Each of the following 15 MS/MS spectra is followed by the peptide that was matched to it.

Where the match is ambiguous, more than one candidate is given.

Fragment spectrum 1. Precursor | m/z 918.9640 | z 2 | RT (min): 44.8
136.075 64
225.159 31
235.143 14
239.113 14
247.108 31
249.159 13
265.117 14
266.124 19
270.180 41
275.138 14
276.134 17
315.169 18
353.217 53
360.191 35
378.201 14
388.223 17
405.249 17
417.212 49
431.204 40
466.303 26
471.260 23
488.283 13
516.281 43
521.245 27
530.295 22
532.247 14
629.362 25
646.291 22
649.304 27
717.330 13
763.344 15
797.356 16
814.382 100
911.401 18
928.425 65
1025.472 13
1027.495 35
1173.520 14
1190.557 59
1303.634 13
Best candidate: VGLYTIYVNPANTHQF - almost certain, 99%
Modified residues: none | Mass error: -3.9 ppm | Stretches of unproven order: V1-L3, Y4-T5, H14-F16
Assignments: {"immonium Y": 136.075, "int TH": 239.113, "int YT-H2O": 247.108, "int YT": 265.117, "int HQ": 266.124, "b3": 270.180, "y2-H2O": 276.134, "int LYT-H2O": 360.191, "int LYT": 378.201, "y3": 431.204, "b5-H2O": 516.281, "int PANTH": 521.245, "y4": 532.247, "b6-H2O": 629.362, "y5": 646.291, "int PANTHQ": 649.304, "y6": 717.330, "y7-NH3": 797.356, "y7": 814.382, "y8-NH3": 911.401, "y8": 928.425, "y9": 1027.495, "y10-NH3": 1173.520, "y10": 1190.557, "y11": 1303.634}

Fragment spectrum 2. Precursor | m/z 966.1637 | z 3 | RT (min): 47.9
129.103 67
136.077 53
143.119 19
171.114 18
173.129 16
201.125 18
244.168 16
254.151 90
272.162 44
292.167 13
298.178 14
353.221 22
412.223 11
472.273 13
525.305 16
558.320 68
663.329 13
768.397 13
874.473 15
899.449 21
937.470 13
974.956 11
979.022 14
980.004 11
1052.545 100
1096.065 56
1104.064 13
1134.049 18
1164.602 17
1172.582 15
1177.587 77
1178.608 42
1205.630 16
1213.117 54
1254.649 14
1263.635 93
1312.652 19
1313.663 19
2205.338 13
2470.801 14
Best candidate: GITVTAYSPLGSPDRPWAKPEDPSLLE - highly likely, 90%
Modified residues: none | Mass error: +1.3 ppm | Stretches of unproven order: G1-I2, P9-K19, P20-D22, P23-E27
Assignments: {"immonium Y": 136.077, "a2": 143.119, "b2": 171.114, "int TV-CO": 173.129, "int TV": 201.125, "a3": 244.168, "b3-H2O": 254.151, "b3": 272.162, "int SPL": 298.178, "b4-H2O": 353.221, "b5": 472.273, "b6-H2O": 525.305, "y5": 558.320, "y8": 899.449, "y19^2+": 1052.545, "y20^2+": 1096.065, "b21-NH3^2+": 1104.064, "y21^2+": 1177.587, "y22^2+": 1213.117, "y23-H2O^2+": 1254.649, "y23^2+": 1263.635}

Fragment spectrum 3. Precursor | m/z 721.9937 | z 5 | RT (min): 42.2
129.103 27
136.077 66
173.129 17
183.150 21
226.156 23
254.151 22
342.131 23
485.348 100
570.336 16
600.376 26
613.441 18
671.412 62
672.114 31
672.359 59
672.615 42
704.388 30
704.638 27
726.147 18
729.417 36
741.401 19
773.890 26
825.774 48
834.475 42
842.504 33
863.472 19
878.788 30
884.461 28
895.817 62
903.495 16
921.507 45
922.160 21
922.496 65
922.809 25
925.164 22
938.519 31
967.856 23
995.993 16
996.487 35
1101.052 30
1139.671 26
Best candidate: KGITVTAYSPLGSPDRPWAKPEDPSLLEDPKIK - highly likely, 90%
Modified residues: none | Mass error: +5.0 ppm | Stretches of unproven order: K1-T6, G12-D23, P24-S25, E28-D29, P30-K33
Assignments: {"y1-H2O": 129.103, "immonium Y": 136.077, "int KP": 226.156, "int PED": 342.131, "y4": 485.348, "y10^2+": 570.336, "b6": 600.376, "b7": 671.412, "y6": 729.417, "y22^3+": 825.774, "b8": 834.475, "y7": 842.504, "y23^3+": 863.472, "b25^3+": 884.461, "y24^3+": 895.817, "b9-H2O": 903.495, "b9": 921.507, "b26^3+": 922.160, "b26^3+ isotope": 922.496, "y10": 1139.671}

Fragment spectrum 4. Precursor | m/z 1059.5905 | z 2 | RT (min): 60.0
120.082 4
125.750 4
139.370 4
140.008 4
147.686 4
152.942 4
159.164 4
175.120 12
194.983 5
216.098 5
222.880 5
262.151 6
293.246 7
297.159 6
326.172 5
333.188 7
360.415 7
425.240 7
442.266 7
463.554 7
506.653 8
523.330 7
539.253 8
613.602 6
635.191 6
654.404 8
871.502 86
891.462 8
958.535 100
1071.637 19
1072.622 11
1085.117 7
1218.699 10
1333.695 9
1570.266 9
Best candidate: IVNTLLMDFLSPTLQVASR - highly likely, 90%
Modified residues: none | Mass error: +5.2 ppm | Stretches of unproven order: I1-M7, F9-L10, P12-V16
Assignments: {"immonium F": 120.082, "y1": 175.120, "int NT": 216.098, "y2": 262.151, "y3": 333.188, "int NTLL": 442.266, "b5-H2O": 523.330, "y8": 871.502, "y9": 958.535, "y11": 1218.699, "y12": 1333.695}

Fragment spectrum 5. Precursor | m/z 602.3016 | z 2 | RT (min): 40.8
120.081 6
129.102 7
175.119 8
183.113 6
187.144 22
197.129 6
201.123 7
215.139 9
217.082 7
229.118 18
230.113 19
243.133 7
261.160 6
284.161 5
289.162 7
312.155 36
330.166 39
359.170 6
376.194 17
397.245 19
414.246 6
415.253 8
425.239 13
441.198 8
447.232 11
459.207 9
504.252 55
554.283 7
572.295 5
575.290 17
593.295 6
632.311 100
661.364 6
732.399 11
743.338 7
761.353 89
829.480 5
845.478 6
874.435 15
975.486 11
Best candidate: LDTIEGAGASGGR - almost certain, 99%
Modified residues: none | Mass error: -0.4 ppm | Stretches of unproven order: L1-D2
Assignments: {"y1": 175.119, "int TI-CO": 187.144, "int TI-H2O": 197.129, "a2": 201.123, "int TI": 215.139, "int DT": 217.082, "b2": 229.118, "int IE": 243.133, "y3": 289.162, "b3-H2O": 312.155, "b3": 330.166, "y4-NH3": 359.170, "y4": 376.194, "b4-H2O": 425.239, "y5": 447.232, "int DTIE": 459.207, "y6": 504.252, "b5-H2O": 554.283, "b5": 572.295, "y7": 575.290, "parent-H2O^2+": 593.295, "y8": 632.311, "y9-H2O": 743.338, "y9": 761.353, "y10": 874.435, "y11": 975.486}

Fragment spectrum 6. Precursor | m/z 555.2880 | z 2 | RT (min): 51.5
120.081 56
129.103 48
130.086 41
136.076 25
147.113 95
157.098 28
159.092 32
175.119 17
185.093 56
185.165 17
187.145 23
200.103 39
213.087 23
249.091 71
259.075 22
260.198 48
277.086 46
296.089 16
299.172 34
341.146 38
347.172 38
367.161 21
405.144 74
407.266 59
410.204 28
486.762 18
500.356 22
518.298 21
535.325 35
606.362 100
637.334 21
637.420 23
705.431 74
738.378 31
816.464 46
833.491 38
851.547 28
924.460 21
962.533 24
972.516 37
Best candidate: M[+15.9949]EQVAQFLK - almost certain, 99%
Modified residues: oxidation on M1 | Mass error: +2.5 ppm | Stretches of unproven order: none
Assignments: {"immonium F": 120.081, "y1-H2O": 129.103, "y1-NH3": 130.086, "y1": 147.113, "int AQ": 200.103, "b2-CH4SO": 213.087, "a2": 249.091, "b2-H2O": 259.075, "y2": 260.198, "b2": 277.086, "int QVA": 299.172, "b3-CH4SO": 341.146, "int AQF": 347.172, "b3": 405.144, "y3": 407.266, "y4-NH3": 518.298, "y4": 535.325, "y5": 606.362, "y6": 705.431, "y7-NH3": 816.464, "y7": 833.491, "y8": 962.533}

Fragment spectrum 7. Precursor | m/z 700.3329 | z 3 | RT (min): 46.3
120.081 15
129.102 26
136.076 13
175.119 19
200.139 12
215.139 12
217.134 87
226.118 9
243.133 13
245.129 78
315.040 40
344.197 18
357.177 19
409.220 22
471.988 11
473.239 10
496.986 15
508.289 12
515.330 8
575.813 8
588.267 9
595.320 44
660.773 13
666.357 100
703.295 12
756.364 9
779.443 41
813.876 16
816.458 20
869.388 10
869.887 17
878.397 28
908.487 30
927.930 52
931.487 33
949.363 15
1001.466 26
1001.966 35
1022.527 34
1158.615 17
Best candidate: PFVEDDMDKNEIASVAYR - almost certain, 99%
Modified residues: none | Mass error: +4.4 ppm | Stretches of unproven order: M7-D8, A16-Y17
Assignments: {"immonium F": 120.081, "immonium Y": 136.076, "y1": 175.119, "int EI-CO": 215.139, "a2": 217.134, "int EI": 243.133, "b2": 245.129, "b3": 344.197, "int NEI": 357.177, "y3": 409.220, "b4": 473.239, "y4": 508.289, "y10^2+": 575.813, "b5": 588.267, "y5": 595.320, "b11^2+": 660.773, "y6": 666.357, "b6": 703.295, "y13^2+": 756.364, "y7": 779.443, "y14^2+": 813.876, "y15-H2O^2+": 869.388, "y15-NH3^2+": 869.887, "y15^2+": 878.397, "y8": 908.487, "y16^2+": 927.930, "b8": 949.363, "y17^2+": 1001.466, "y17^2+ isotope": 1001.966, "y9": 1022.527}

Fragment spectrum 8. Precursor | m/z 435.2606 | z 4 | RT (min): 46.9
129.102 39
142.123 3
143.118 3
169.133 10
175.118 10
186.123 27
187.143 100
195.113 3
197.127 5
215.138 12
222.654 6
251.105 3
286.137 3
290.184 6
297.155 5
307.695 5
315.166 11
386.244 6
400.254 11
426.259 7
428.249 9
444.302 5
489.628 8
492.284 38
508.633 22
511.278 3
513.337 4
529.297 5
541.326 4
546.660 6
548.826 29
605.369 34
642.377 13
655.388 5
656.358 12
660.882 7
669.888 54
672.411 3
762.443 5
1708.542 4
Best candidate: TIGKEIIDPVLDRIR - almost certain, 99%
Modified residues: none | Mass error: -0.9 ppm | Stretches of unproven order: T1-I2, L11-D12, R13-I14
Assignments: {"y1": 175.118, "int GK": 186.123, "a2": 187.143, "b2-H2O": 197.127, "b2": 215.138, "y3^2+": 222.654, "y7^3+": 290.184, "int GKE-H2O": 297.155, "int GKE": 315.166, "y6^2+": 386.244, "b4": 400.254, "y7-NH3^2+": 426.259, "int IGKE": 428.249, "y3": 444.302, "y12^3+": 489.628, "y8^2+": 492.284, "y13^3+": 508.633, "b5": 529.297, "y9^2+": 548.826, "y10^2+": 605.369, "b6": 642.377, "y5-NH3": 655.388, "y11-H2O^2+": 660.882, "y11^2+": 669.888, "y5": 672.411, "y13^2+": 762.443}

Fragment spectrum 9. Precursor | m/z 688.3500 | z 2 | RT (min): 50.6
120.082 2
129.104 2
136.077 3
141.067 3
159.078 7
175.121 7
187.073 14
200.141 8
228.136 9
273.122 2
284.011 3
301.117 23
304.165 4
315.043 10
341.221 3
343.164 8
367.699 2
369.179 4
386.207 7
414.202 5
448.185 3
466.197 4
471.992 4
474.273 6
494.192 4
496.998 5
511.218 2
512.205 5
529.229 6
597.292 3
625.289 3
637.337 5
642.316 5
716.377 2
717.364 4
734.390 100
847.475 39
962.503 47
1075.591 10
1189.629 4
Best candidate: GENLDLPYGLER - almost certain, 99%
Modified residues: none | Mass error: +5.4 ppm | Stretches of unproven order: G1-E2, G9-L10
Assignments: {"immonium Y": 136.077, "a2": 159.078, "y1": 175.121, "b2": 187.073, "int NL-CO": 200.141, "int NL": 228.136, "a3": 273.122, "b3": 301.117, "y2": 304.165, "int NLD": 343.164, "y6^2+": 367.699, "a4": 386.207, "b4": 414.202, "y4": 474.273, "b5-H2O": 511.218, "b5-NH3": 512.205, "b5": 529.229, "b6-NH3": 625.289, "y5": 637.337, "b6": 642.316, "y6-H2O": 716.377, "y6-NH3": 717.364, "y6": 734.390, "y7": 847.475, "y8": 962.503, "y9": 1075.591, "y10": 1189.629}

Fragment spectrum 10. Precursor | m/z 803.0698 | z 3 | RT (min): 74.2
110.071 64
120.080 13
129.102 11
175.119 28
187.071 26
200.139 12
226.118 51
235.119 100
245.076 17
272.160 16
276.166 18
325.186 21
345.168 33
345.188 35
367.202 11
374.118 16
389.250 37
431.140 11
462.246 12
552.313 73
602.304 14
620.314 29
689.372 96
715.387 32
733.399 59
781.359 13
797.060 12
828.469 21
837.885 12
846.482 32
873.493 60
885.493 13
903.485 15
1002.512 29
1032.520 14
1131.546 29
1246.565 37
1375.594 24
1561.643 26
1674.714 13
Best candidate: HPQVSALLGEEDEEALHYLTR - almost certain, 99%
Modified residues: none | Mass error: +2.5 ppm | Stretches of unproven order: H1-P2, Q3-V4, S5-A6, G9-E14, A15-L16
Assignments: {"immonium H": 110.071, "y1": 175.119, "int GE": 187.071, "int PQ": 226.118, "b2": 235.119, "int ED": 245.076, "int SAL": 272.160, "y2": 276.166, "int PQV": 325.186, "b3-H2O": 345.168, "y5^2+": 345.188, "b7^2+": 367.202, "int EED": 374.118, "y3": 389.250, "int GEED": 431.140, "b4": 462.246, "y4": 552.313, "b6-H2O": 602.304, "b6": 620.314, "y5": 689.372, "b7-H2O": 715.387, "b7": 733.399, "y13^2+": 781.359, "parent-H2O^3+": 797.060, "b8-H2O": 828.469, "b8": 846.482, "y7": 873.493, "b9-H2O": 885.493}

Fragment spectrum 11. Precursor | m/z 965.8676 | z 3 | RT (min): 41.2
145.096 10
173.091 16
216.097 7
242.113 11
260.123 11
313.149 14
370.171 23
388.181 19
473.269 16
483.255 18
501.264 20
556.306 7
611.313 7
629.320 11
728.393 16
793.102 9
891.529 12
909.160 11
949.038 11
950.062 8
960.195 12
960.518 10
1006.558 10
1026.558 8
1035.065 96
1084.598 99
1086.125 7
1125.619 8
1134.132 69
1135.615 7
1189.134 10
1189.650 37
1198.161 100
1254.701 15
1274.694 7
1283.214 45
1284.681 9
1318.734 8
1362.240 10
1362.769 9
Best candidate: TASAGIQVVGDDLTVTNPKRIAKAVNEK - highly likely, 90%
Modified residues: none | Mass error: -0.5 ppm | Stretches of unproven order: T1-A2, L13-K28
Assignments: {"a2": 145.096, "b2": 173.091, "int TN": 216.097, "b3-H2O": 242.113, "b3": 260.123, "b4-H2O": 313.149, "b5-H2O": 370.171, "b5": 388.181, "a6": 473.269, "b6-H2O": 483.255, "b6": 501.264, "b7-H2O": 611.313, "b7": 629.320, "b8": 728.393, "y16^2+": 891.529, "y17^2+": 949.038, "parent-NH3^3+": 960.195, "y18^2+": 1006.558, "y19-NH3^2+": 1026.558, "y19^2+": 1035.065, "y20^2+": 1084.598, "y21-NH3^2+": 1125.619, "y21^2+": 1134.132, "y22-NH3^2+": 1189.650, "y22^2+": 1198.161, "y23^2+": 1254.701, "y24-NH3^2+": 1274.694, "y24^2+": 1283.214, "y25^2+": 1318.734, "y26^2+": 1362.240}

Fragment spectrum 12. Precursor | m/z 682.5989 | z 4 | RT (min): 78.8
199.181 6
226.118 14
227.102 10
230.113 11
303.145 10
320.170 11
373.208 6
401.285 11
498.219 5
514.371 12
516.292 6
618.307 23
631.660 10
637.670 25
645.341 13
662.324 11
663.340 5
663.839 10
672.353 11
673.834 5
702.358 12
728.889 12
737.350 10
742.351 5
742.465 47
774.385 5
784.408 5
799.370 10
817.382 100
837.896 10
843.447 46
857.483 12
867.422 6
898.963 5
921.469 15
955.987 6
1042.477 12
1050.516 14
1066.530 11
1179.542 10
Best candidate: YRPVEGDPQTQLQDDKDPMLILR - almost certain, 99%
Modified residues: none | Mass error: -1.2 ppm | Stretches of unproven order: Y1-R2, P3-V4, P8-Q9, T10-Q11, Q13-K16, P18-M19, I21-R23
Assignments: {"int PQ": 226.118, "int QT": 230.113, "b2-NH3": 303.145, "b2": 320.170, "y3": 401.285, "int PVEGD": 498.219, "y4": 514.371, "b4": 516.292, "y16^3+": 637.670, "b5": 645.341, "y11-H2O^2+": 663.340, "y11-NH3^2+": 663.839, "y11^2+": 672.353, "b6": 702.358, "y12^2+": 728.889, "y6": 742.465, "y13-NH3^2+": 784.408, "b7-H2O": 799.370, "b7": 817.382, "y14^2+": 843.447, "y7": 857.483, "y15-NH3^2+": 898.963, "y16^2+": 955.987, "b9": 1042.477}

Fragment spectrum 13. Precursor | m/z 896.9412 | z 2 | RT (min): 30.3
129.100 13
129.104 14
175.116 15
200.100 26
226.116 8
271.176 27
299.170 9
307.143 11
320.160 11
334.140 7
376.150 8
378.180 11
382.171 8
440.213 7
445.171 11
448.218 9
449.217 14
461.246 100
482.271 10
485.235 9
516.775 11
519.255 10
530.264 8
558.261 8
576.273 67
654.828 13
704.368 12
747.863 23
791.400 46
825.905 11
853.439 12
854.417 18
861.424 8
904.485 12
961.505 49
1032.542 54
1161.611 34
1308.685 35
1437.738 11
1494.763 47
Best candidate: AAGVGEFEAGISKN[+0.9840]GQTR - almost certain, 99%
Modified residues: deamidation on N14 | Mass error: -4.1 ppm | Stretches of unproven order: G5-E6, F7-E8, G15-T17
Assignments: {"y1": 175.116, "b3": 200.100, "a4": 271.176, "b4": 299.170, "int GEF": 334.140, "y4": 461.246, "b6": 485.235, "y10^2+": 516.775, "y5-H2O": 558.261, "y5": 576.273, "y12^2+": 654.828, "y6": 704.368, "y14^2+": 747.863, "y7": 791.400, "y16^2+": 825.905, "y17^2+": 861.424, "y8": 904.485, "y9": 961.505, "y10": 1032.542}

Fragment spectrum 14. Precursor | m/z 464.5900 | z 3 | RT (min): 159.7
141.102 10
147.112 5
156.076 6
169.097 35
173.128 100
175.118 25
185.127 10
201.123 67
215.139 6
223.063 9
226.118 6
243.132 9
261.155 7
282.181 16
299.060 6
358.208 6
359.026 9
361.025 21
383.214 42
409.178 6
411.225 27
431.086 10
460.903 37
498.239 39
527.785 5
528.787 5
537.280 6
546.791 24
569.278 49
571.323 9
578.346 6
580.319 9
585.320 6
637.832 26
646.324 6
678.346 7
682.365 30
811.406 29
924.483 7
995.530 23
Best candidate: SIVPALEIAN[+0.9840]AHR - highly likely, 90%
Modified residues: deamidation on N10 | Mass error: -6.2 ppm | Stretches of unproven order: S1-I2, A11-H12
Assignments: {"int PA-CO": 141.102, "int PA": 169.097, "a2": 173.128, "y1": 175.118, "int AL": 185.127, "b2": 201.123, "int LE-CO": 215.139, "int LE": 243.132, "b3-H2O": 282.181, "y3": 383.214, "int PALE": 411.225, "y4": 498.239, "y10^2+": 546.791, "y5": 569.278, "y6": 682.365, "y7": 811.406, "y8": 924.483, "y9": 995.530}

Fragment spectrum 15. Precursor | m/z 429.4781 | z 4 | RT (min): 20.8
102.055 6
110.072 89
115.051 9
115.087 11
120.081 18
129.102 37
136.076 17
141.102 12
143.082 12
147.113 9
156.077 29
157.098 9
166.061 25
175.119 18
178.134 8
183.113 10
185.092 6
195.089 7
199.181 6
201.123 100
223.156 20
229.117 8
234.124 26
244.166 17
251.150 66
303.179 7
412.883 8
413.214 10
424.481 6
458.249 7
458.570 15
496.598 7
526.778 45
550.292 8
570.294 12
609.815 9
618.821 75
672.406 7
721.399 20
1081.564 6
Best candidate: DLLHPSPEEEKRKH - highly likely, 90%
Modified residues: none | Mass error: +2.0 ppm | Stretches of unproven order: D1-L2, P7-K13
Assignments: {"immonium E": 102.055, "immonium H": 110.072, "y1": 156.077, "int PS-CO": 157.098, "int PS": 185.092, "a2": 201.123, "int LH-CO": 223.156, "b2": 229.117, "int LH": 251.150, "y10^3+": 412.883, "y10^3+ isotope": 413.214, "y11^3+": 458.570, "y8^2+": 526.778, "y9^2+": 570.294, "y10-H2O^2+": 609.815, "y10^2+": 618.821}

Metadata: Derived from Homo sapiens. Method used for fragmentation: HCD.